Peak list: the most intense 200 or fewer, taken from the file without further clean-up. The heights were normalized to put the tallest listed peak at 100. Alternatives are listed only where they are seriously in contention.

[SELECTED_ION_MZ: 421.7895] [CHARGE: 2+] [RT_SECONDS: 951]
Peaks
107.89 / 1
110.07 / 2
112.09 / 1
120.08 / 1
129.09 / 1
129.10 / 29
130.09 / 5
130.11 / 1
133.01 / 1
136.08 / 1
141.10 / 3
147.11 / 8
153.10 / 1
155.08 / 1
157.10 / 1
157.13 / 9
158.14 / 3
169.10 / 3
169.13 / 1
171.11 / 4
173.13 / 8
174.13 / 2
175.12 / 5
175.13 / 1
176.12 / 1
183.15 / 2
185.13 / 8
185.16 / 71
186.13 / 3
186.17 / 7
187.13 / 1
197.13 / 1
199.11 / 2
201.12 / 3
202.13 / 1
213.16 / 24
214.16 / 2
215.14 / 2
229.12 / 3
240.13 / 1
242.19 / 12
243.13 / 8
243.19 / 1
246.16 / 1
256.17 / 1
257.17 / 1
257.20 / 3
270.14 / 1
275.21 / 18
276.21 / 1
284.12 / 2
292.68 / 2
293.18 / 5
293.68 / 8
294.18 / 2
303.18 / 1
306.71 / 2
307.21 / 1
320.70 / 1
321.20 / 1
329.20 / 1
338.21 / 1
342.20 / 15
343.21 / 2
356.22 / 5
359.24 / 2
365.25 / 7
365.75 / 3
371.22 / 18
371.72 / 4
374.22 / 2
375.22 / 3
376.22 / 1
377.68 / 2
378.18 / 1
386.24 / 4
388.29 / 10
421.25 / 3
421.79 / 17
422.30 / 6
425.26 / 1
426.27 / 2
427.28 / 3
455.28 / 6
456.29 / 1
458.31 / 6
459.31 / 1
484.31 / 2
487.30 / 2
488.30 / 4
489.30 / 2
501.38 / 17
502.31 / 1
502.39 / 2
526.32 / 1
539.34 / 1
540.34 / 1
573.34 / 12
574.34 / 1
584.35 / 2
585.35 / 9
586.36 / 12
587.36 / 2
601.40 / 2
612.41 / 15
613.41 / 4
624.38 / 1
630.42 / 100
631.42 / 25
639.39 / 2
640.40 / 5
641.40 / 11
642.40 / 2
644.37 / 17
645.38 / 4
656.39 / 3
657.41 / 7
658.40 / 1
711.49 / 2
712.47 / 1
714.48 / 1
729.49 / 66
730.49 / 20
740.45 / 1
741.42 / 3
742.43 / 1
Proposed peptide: IVELLKK (0.99)
Theoretical neutral mass: 841.5637 Da | Explained intensity: 63% | Bonds covered: 6 of 6
Peak assignments:
mz,ion
630.42,y5
185.16,a2
729.49,y6
129.10,y1-H2O
631.42,y5 isotope
213.16,b2
730.49,y6 isotope
275.21,y2
501.38,y4
612.41,y5-H2O
342.20,b3
242.19,internal LK
388.29,y3
243.13,internal EL
147.11,y1
365.25,y6²⁺
186.17,a2 isotope
455.28,b4
356.22,internal ELL
130.09,y1-NH3
229.12,internal VE
257.20,y2-H2O
365.75,y6²⁺ isotope
201.12,internal VE-CO
484.31,internal ELLK
214.16,b2 isotope
306.71,y5-H2O²⁺
343.21,b3 isotope
215.14,internal EL-CO
338.21,internal ELL-H2O
130.11,y1-H2O isotope
243.19,internal LK isotope
276.21,y2 isotope
202.13,internal VE-CO isotope
307.21,y5-H2O²⁺ isotope
Further peaks fit a co-eluting peptide: TPADVLAR/2 at m/z 421.74, with y1 175.12, b2 199.11, y2 246.16, b3 270.14, y3 359.24, y4 458.31, y5 573.34, y6 644.37, y7 741.42

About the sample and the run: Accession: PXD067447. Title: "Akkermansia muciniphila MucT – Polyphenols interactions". The sample was taken from Akkermansia muciniphila ATCC BAA-835. Sample details: strain: MucT (ATCC BAA-835); material: cells; medium: basal medium; treatment: vehicle control; time: 21 h. Digested with trypsin. Precursors were fragmented using HCD; instrument: Orbitrap Exploris 480.